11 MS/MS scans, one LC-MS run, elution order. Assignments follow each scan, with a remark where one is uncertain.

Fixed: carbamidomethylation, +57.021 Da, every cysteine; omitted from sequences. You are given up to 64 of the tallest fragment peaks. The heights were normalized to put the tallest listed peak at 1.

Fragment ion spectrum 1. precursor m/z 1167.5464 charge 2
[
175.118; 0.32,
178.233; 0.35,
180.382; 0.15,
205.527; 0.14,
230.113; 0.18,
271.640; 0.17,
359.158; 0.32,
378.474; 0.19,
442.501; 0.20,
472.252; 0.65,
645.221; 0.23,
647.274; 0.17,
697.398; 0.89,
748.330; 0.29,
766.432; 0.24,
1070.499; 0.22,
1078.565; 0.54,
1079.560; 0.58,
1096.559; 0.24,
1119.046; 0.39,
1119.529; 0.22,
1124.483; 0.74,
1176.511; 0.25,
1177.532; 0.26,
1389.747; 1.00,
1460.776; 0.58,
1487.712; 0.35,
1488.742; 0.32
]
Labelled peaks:
y1 +R	175.118
y4 +PEA	472.252
y6 +PK	697.398
y13	1487.712
b2 +TQ	230.113
b3 +E	359.158
y7-H3PO4	766.432
y10-H3PO4	1078.565
y13-H3PO4	1389.747
y14-H3PO4	1460.776
b6-H2O	645.221
y10-H3PO4+i	1079.560
Best hit: TQESCGIAPLTPSQS(ph)PKPEAR, probability 0.80; alternatively TQESCGIAPLTPS(ph)QSPKPEAR, probability 0.10

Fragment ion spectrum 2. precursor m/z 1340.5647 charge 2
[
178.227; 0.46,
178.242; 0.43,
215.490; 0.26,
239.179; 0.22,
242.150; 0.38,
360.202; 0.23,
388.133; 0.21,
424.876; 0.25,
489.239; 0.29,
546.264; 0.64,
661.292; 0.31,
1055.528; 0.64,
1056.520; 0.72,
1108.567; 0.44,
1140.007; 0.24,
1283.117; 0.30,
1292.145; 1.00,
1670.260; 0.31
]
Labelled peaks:
y3 +GQR	360.202
y4 +E	489.239
y5 +G	546.264
y10	1055.528
b2 +LQ	242.150
Best hit: LQSTEFS(ph)PSGSEAGS(ph)PGLQNGEGQR, probability 0.25; alternatively LQSTEFSPSGS(ph)EAGS(ph)PGLQNGEGQR, probability 0.10; alternatively LQSTEFSPS(ph)GSEAGS(ph)PGLQNGEGQR, probability 0.05; alternatively LQS(ph)TEFSPSGSEAGS(ph)PGLQNGEGQR, probability 0.05

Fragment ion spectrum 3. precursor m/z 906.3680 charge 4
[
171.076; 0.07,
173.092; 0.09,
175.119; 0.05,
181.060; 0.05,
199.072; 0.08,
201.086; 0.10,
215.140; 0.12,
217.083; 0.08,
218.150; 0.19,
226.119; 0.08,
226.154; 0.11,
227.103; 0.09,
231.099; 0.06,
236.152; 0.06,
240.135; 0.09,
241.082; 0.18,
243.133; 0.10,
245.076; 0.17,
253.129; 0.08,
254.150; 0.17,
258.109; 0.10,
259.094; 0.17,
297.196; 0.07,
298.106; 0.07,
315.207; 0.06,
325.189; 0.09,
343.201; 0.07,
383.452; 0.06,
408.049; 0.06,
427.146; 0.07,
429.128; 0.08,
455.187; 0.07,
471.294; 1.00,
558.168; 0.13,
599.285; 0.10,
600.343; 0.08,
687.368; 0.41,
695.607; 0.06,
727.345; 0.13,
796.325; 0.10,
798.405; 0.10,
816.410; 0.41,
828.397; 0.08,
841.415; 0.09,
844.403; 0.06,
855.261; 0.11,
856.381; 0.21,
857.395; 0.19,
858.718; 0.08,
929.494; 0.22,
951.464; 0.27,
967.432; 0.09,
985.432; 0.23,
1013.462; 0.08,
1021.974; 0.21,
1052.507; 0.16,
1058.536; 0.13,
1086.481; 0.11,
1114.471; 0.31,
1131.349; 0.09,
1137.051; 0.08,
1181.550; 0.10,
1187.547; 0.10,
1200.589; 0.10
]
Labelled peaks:
y2 +AK	218.150
y5 +PGV	471.294
y5^2	236.152
y6 +E	600.343
y7 +S	687.368
y8 +E	816.410
y9 +L	929.494
y10 +E	1058.536
y18^2	1021.974
b2 +EA	201.086
y8-H2O	798.405
y18-NH3^2	1013.462
b3-H2O	298.106
b4-H2O	427.146
b10-H3PO4	1131.349
a2	173.092
internal PGV	254.150
internal PGVA	325.189
Best hit: EADEEDS(ph)DEETSYPERSEQEEELESEPGVAK, probability 0.35; alternatively EADEEDSDEETS(ph)YPERSEQEEELESEPGVAK, probability 0.25; alternatively EADEEDSDEETSY(ph)PERSEQEEELESEPGVAK, probability 0.15; alternatively EADEEDSDEET(ph)SYPERSEQEEELESEPGVAK, probability 0.15

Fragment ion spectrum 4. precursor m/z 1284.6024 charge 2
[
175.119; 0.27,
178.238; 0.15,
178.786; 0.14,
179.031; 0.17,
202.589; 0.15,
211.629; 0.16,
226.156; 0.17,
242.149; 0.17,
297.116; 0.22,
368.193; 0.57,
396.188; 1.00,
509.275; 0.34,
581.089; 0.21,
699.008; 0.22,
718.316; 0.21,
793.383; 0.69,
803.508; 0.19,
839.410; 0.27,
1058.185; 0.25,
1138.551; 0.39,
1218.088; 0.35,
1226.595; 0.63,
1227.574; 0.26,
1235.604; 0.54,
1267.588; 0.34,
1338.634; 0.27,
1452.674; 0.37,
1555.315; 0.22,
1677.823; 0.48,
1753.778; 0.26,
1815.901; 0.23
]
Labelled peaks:
y1 +R	175.119
y11	1138.551
y12 +E	1267.588
y13 +A	1338.634
y14 +N	1452.674
y16 +PK	1677.823
y16^2	839.410
b3 +(pyro)-QQG	297.116
b4 +V	396.188
b5 +L	509.275
b8-H3PO4	793.383
a4	368.193
parent-H3PO4^2	1235.604
internal PK	226.156
internal LQ	242.149
Best hit: (pyro)-QQGVLQSS(ph)PKNAEGSTVTCTGSIR, probability 0.85

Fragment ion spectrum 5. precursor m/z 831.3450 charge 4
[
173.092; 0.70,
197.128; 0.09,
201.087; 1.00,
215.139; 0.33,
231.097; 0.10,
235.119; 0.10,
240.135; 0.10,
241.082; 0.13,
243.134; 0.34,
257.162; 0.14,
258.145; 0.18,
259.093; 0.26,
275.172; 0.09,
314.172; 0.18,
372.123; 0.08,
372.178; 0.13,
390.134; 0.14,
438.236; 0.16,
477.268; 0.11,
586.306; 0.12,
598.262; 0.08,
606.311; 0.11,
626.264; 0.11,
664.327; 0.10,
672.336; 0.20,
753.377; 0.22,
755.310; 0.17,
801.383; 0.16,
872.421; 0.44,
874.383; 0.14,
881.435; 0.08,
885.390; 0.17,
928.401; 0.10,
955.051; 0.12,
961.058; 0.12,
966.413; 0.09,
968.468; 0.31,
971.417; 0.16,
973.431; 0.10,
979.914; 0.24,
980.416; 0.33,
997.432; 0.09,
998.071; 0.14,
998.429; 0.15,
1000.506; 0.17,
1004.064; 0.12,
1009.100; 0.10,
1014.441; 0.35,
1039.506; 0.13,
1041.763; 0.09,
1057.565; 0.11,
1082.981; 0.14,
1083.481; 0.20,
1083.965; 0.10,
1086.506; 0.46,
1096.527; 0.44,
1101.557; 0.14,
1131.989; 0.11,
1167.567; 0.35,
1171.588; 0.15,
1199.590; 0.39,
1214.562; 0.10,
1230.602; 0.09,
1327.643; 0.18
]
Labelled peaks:
y2 +QK	275.172
y3 +Y	438.236
y5 +SF	672.336
y6 +E	801.383
y7 +A	872.421
y8 +K	1000.506
y9 +T	1101.557
y10 +E	1230.602
b2 +AE	201.087
b3 +L	314.172
y2-H2O	257.162
y2-NH3	258.145
y17-H3PO4^2	1014.441
y18-H3PO4^2	1082.981
a2	173.092
internal EEM-H2O	372.123
internal ELE	372.178
internal EEM	390.134
y18-H3PO4^2+i	1083.481
Best hit: AELEEMEEVHPS(ph)DEEEEETKAESFYQK, probability 0.90
Probable co-eluting peptide: LSELDDRADALQAGASQFETSAAK/3 at m/z 832.08, with y5 477.268, y6 606.311, y7 753.377, y8 881.435, y9 968.468, y10 1039.506, b10 1086.506, y11 1096.527, y12 1167.567, b11 1199.590, b12 1327.643

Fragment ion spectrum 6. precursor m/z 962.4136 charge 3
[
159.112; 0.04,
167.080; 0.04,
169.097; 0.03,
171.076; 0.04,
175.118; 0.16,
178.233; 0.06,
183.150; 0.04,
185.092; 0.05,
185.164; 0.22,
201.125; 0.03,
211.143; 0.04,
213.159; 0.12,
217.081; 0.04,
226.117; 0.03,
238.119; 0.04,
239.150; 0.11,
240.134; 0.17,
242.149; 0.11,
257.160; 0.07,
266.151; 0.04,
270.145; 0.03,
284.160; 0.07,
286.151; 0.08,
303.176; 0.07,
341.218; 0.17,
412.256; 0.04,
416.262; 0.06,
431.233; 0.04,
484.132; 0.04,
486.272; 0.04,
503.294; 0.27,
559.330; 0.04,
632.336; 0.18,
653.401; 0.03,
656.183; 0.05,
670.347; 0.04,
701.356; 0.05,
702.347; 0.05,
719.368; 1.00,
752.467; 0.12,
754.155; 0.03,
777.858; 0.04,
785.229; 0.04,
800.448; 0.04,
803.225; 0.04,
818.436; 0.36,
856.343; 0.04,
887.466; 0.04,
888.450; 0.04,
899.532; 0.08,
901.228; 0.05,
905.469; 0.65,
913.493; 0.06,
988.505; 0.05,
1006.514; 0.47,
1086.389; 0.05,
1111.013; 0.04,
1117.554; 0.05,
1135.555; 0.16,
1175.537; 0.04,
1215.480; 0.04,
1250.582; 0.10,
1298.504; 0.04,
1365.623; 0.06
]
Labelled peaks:
y1 +R	175.118
y2 +Q	303.176
y3 +L	416.262
y4 +S	503.294
y5 +E	632.336
y6 +S	719.368
y7 +V	818.436
y8 +S	905.469
y9 +T	1006.514
y10 +E	1135.555
y11 +D	1250.582
y12 +D	1365.623
b2 +VL	213.159
b3 +Q	341.218
b6 +KPS	653.401
b7 +V	752.467
b8 +F	899.532
y2-NH3	286.151
y4-NH3	486.272
y6-H2O	701.356
y6-NH3	702.347
y8-H2O	887.466
y8-NH3	888.450
y9-H2O	988.505
y10-H2O	1117.554
a2	185.164
internal PS-H2O	167.080
internal PS	185.092
internal SL	201.125
internal SE	217.081
internal LQ	242.149
internal QK	257.160
internal PSV-H2O	266.151
internal PSV	284.160
internal KPSV	412.256
Best hit: VLQKPSVFGS(ph)DS(ph)DDDETSVSESLQR, probability 0.99

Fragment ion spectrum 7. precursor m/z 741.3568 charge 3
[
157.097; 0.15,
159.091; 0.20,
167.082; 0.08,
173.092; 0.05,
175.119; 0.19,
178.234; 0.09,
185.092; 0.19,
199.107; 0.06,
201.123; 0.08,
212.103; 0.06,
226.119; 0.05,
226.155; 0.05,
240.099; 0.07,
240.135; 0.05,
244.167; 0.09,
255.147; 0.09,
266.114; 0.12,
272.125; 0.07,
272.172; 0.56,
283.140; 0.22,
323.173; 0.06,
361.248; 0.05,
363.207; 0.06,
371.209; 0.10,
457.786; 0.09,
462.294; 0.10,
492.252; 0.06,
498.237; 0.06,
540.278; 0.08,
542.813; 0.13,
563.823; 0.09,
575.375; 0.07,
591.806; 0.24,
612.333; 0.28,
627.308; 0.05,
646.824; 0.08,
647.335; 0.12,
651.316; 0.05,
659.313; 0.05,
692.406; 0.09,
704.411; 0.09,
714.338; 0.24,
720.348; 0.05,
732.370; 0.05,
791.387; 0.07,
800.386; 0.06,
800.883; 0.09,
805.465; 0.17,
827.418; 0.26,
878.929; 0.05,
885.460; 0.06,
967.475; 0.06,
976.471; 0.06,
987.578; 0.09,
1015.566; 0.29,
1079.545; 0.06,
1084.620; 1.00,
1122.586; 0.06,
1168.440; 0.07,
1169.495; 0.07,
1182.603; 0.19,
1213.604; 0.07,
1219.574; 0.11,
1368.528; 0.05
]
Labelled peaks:
y2 +PK	244.167
y6	612.333
y11	1219.574
b2 +SP	185.092
b3 +S	272.125
y2-H2O	226.155
b2-H2O	167.082
a2	157.097
imm W	159.091
Best hit: SPSPTFSWLPNKTS(ph)PPSSPK, probability 0.70; alternatively SPSPTFSWLPNKT(ph)SPPSSPK, probability 0.15

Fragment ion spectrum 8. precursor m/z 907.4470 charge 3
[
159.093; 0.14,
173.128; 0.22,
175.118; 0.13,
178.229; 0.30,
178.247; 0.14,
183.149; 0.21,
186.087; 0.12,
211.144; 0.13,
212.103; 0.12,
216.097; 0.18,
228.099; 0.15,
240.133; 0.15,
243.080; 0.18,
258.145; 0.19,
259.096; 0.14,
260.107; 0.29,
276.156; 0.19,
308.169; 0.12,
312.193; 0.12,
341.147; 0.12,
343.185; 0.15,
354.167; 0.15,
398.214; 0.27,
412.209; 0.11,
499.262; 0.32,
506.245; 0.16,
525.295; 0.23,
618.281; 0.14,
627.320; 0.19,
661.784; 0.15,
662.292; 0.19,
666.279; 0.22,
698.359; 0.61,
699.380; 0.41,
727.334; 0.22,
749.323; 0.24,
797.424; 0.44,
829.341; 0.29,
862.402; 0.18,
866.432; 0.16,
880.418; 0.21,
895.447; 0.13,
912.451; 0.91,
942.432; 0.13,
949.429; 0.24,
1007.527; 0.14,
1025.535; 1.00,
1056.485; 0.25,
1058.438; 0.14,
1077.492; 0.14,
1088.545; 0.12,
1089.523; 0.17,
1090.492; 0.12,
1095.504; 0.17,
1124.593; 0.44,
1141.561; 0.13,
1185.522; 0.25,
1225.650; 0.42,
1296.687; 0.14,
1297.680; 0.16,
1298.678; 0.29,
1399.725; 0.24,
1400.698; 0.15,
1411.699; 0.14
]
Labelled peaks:
y4	398.214
y5 +T	499.262
y6 +Q	627.320
y7 +A	698.359
y8 +V	797.424
y9 +D	912.451
y10 +L	1025.535
y11 +V	1124.593
y12 +T	1225.650
y13 +A	1296.687
b2 +WR	343.185
b9	1095.504
y10-H2O	1007.527
b3-H3PO4	412.209
b4-H3PO4	525.295
b7-H2O	862.402
b8-H2O	949.429
b9-H2O	1077.492
internal QG	186.087
internal SQ	216.097
internal LGS-H2O	240.133
internal LGS	258.145
imm W	159.093
y13+i	1297.680
Best hit: WRS(ph)LGSLSQGSANATVLDVAQTGGHK, probability 0.90; alternatively WRSLGS(ph)LSQGSANATVLDVAQTGGHK, probability 0.05

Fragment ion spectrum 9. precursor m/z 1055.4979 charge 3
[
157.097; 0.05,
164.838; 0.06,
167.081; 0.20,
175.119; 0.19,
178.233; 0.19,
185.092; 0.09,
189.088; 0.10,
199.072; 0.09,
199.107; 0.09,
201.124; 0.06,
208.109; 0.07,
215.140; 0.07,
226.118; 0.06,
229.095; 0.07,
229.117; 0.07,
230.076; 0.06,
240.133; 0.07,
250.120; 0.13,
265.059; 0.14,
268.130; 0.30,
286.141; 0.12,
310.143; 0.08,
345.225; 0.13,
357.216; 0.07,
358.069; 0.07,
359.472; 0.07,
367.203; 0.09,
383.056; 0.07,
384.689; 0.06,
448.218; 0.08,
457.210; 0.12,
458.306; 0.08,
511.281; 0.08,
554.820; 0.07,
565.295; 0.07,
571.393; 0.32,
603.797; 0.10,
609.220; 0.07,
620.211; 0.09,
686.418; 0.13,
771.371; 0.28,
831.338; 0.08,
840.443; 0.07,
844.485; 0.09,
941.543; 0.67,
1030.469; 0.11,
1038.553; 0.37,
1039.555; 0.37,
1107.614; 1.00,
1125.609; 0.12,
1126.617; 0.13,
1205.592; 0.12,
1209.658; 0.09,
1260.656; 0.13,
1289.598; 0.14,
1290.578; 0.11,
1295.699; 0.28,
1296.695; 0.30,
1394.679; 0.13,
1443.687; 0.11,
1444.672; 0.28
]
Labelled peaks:
y1 +R	175.119
y3 +GL	345.225
y4 +L	458.306
y5 +L	571.393
y6 +D	686.418
y8 +SA	844.485
y9 +P	941.543
y11 +PS(ph)	1205.592
b6	620.211
y11-H3PO4	1107.614
y12-NH3	1289.598
y13-H3PO4	1295.699
y17-H3PO4^2	840.443
b2-H2O	199.072
a2	189.088
internal NGG	229.095
internal GVE-H2O	268.130
internal GVE	286.141
y13-H3PO4+i	1296.695
Best hit: DTSSNDINGGVEPTPSTVSTPS(ph)PSADLLGLR, probability 0.85

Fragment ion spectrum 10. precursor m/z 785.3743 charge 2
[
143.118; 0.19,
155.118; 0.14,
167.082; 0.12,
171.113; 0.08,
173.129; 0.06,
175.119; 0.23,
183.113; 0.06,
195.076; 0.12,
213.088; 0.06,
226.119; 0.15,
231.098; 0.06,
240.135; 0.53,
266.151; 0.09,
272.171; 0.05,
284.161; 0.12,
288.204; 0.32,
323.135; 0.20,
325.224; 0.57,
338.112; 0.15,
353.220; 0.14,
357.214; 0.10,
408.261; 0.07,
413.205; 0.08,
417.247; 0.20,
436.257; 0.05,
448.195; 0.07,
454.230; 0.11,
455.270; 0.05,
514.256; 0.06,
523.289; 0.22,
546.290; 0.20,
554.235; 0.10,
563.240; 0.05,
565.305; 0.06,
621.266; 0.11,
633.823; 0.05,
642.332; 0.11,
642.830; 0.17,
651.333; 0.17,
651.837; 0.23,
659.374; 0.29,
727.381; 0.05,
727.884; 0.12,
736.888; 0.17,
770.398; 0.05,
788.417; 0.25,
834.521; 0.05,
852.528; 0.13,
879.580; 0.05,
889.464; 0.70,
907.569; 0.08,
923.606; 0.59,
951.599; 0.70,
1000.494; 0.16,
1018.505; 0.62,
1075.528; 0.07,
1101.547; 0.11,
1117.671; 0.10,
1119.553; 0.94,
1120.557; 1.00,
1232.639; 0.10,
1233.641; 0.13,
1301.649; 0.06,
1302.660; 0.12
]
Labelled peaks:
y1 +R	175.119
y2 +L	288.204
y3 +E	417.247
y4 +E	546.290
y5 +L	659.374
y6 +E	788.417
y7 +T	889.464
y8 +E	1018.505
y9 +T	1119.553
y10 +L	1232.639
b2 +GL	171.113
b3 +S(ph)	338.112
y6-H2O	770.398
y8-H2O	1000.494
y9-H2O	1101.547
y11-H3PO4	1301.649
y11-H3PO4^2	651.333
b3-H3PO4	240.135
b4-H3PO4	353.220
a2	143.118
internal TE-H2O	213.088
internal TE	231.098
y11-H3PO4^2+i	651.837
y9+i	1120.557
y10+i	1233.641
Best hit: GLS(ph)LTETELEELR, probability 0.99

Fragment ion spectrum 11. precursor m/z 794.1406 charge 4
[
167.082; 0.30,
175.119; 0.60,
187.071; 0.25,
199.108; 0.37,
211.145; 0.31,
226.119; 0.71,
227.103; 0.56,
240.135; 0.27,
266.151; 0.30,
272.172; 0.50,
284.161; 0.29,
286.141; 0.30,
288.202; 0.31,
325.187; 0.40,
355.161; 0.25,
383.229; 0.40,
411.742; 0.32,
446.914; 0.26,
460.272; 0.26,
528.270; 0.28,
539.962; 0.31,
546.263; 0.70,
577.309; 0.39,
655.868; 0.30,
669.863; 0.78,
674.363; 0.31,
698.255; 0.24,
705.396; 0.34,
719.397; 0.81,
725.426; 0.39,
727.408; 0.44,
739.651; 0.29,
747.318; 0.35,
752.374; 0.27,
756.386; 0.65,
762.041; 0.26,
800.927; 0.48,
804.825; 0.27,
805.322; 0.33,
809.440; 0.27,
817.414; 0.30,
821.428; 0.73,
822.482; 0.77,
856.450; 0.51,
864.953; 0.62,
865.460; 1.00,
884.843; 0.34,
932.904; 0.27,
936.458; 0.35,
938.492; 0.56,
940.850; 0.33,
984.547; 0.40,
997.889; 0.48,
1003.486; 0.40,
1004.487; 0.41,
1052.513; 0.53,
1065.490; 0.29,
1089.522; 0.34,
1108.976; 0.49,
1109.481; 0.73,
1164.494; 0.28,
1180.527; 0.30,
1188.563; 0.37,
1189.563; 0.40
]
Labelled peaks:
y1 +R	175.119
y7	725.426
y8 +P	822.482
y8^2	411.742
y9^2 +P	460.272
b3-H3PO4	240.135
Best hit: LS(ph)GINEIPRPFS(ph)PPVTSNTSPPPTAPLAR, probability 0.20; alternatively LSGINEIPRPFS(ph)PPVTSNTS(ph)PPPTAPLAR, probability 0.10; alternatively LSGINEIPRPFS(ph)PPVTS(ph)NTSPPPTAPLAR, probability 0.05; alternatively LS(ph)GINEIPRPFSPPVTSNTS(ph)PPPTAPLAR, probability 0.05

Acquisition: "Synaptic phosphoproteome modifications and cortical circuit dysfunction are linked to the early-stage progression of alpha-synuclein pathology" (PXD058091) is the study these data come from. The biological source of the sample is Mus musculus. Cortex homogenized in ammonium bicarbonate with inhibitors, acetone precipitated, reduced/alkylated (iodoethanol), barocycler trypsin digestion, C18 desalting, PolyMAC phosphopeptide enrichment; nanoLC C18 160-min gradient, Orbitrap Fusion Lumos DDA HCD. Sample conditions: strain: C57; material: sensorimotor cortex homogenate; treatment: monomeric alpha-synuclein (control); time: 3 months post-injection; extract: phosphopeptide enrichment (PolyMAC). Proteolysis was carried out with trypsin. Fragment spectra were generated by HCD and measured on Orbitrap Fusion Lumos.